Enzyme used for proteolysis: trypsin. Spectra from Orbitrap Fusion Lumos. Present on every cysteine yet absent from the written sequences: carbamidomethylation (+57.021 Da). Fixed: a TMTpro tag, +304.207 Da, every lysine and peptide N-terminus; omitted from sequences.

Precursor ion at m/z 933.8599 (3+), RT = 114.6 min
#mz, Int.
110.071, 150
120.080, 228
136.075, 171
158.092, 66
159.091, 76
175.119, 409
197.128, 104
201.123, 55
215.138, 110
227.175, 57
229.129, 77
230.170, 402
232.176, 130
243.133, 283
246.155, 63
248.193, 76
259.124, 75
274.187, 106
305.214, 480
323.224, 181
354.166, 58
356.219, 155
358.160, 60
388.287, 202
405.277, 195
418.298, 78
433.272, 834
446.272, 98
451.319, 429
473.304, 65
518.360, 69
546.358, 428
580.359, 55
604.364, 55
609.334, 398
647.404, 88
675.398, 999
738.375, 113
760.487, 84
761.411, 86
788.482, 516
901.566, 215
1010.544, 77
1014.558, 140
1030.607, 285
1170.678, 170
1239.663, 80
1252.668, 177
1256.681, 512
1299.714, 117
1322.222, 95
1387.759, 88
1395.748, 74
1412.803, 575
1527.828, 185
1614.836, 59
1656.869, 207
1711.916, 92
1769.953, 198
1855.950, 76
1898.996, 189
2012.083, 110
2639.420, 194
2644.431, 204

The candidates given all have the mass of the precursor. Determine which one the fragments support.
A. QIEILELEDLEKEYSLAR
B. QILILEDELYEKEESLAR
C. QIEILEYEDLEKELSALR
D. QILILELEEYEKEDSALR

QIEILELEDLEKEYSLAR, listed as A. Matched b and y ions stand at 20 for A, 5 for B, 12 for C and 5 for D.

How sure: near certain
Peak identities: 675.398 b(3) | 433.272 b(1) | 1412.803 y(9) | 788.482 b(4) | 305.214 cleaved tag | 546.358 b(2) | 175.119 y(1) | 609.334 y(5) | 1030.607 b(6) | 243.133 int. IE | 901.566 b(5) | 1656.869 y(11) | 1769.953 y(12) | 405.277 a(1) | 1898.996 y(13) | 1527.828 y(10) | 136.075 Imm-Y | 1170.678 y(7) | 356.219 int. IEI | 1299.714 y(8) | 738.375 y(6) | 2012.083 y(14) | 215.138 int. IE-CO | 446.272 y(4) | 1387.759 b(9) | 647.404 a(3) | 760.487 a(4) | 229.129 y(2)-NH3 | 518.360 a(2) | 158.092 y(1)-NH3 | 246.155 y(2) | 358.160 int. LED | 227.175 int. IL | 201.123 int. SL